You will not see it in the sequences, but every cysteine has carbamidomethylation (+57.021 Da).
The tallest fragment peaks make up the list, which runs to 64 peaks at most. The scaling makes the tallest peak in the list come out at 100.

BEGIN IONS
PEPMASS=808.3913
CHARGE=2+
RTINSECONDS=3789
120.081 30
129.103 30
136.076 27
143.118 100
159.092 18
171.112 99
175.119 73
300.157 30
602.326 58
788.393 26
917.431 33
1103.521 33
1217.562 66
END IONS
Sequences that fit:
#1 GIEVNWEADGEIQR - near certain, 99%
Elemental formula: C69H106N20O25
Monoisotopic mass: 1614.7638 Da
Share of listed intensity explained: 86%
Cleavages seen: 8 of 13
Measured neutral mass: 1614.768 Da
Residues whose order the peaks leave open: G1-I2, A8-D9, G10-Q13
Interpreted peaks:
175.119	y1+
602.326	y5+
788.393	y7+
917.431	y8+
1103.521	y9+
1217.562	y10+
171.112	b2+
300.157	b3+
143.118	a2+
159.092	W immonium

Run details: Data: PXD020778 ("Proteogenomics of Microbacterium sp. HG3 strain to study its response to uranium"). Species of origin: Microbacterium sp. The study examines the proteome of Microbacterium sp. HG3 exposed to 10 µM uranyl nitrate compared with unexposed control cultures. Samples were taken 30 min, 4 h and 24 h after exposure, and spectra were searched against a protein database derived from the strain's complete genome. Sample details: strain: HG3. The proteins had been digested by trypsin. Data acquired on Q Exactive HF.